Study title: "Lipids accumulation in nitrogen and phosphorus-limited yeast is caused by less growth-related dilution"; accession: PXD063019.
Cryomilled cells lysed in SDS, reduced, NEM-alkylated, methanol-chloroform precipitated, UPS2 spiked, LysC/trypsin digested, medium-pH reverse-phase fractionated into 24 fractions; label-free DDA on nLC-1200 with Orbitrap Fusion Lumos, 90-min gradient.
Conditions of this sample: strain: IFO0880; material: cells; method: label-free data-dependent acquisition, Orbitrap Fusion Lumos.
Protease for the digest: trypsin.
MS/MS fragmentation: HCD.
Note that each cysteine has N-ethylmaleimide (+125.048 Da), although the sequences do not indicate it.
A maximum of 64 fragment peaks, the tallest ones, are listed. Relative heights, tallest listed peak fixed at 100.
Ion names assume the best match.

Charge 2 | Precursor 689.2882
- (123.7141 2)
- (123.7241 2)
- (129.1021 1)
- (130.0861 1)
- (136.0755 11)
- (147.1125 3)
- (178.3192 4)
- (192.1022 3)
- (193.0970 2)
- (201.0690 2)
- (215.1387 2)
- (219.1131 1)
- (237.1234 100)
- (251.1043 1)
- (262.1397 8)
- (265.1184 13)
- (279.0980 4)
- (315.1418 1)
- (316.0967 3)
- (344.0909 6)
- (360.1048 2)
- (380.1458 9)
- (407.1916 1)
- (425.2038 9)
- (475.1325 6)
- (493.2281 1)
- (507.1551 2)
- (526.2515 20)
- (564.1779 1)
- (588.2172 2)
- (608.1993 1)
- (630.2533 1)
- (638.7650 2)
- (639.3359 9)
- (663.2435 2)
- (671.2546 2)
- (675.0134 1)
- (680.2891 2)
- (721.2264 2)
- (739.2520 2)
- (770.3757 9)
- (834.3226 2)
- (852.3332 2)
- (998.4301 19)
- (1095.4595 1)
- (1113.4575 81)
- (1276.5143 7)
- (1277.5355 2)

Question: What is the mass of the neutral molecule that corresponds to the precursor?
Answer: Result 1376.562 Da; calc: (m/z − 1.00728) × 2.

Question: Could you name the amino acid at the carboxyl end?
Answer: The residue is lysine (K).

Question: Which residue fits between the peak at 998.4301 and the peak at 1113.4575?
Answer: Taking the difference yields 115.0274, in agreement with aspartate (D), residue mass 115.0269.

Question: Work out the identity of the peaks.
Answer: 147.1125 = y1 +K; 262.1397 = y2 +D; 425.2038 = y3 +Y; 526.2515 = y4 +T; 639.3359 = y5 +I; 770.3757 = y6 +M; 998.4301 = y7 +C; 1113.4575 = y8 +D; 1276.5143 = y9 +Y; 638.7650 = y9^2; 265.1184 = b2 +TY; 380.1458 = b3 +D; 608.1993 = b4 +C; 852.3332 = b6 +MI; 129.1021 = y1-H2O; 130.0861 = y1-NH3; 407.1916 = y3-H2O; 630.2533 = y9-NH3^2; 721.2264 = b5-H2O; 834.3226 = b6-H2O; 237.1234 = a2; 680.2891 = p-H2O^2; 215.1387 = int IT; 251.1043 = int YD-CO; 279.0980 = int YD; 316.0967 = int DC-CO; 344.0909 = int DC; 360.1048 = int CM; 475.1325 = int DCM; 493.2281 = int ITYD; 507.1551 = int YDC; 588.2172 = int DCMI; 136.0755 = Imm-Y

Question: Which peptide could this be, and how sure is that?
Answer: TYDCMITYDK (99%)

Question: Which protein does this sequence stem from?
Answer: Autophagy-related protein 3 (AAT19DRAFT_12968, A0A2T0AD59, Rhodotorula toruloides), residues 222 to 231; number of other genes with the same peptide: 3.

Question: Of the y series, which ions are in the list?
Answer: y1, y2, y3, y4, y5, y6, y7, y8 and y9.

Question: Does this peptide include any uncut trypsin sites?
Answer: No, none.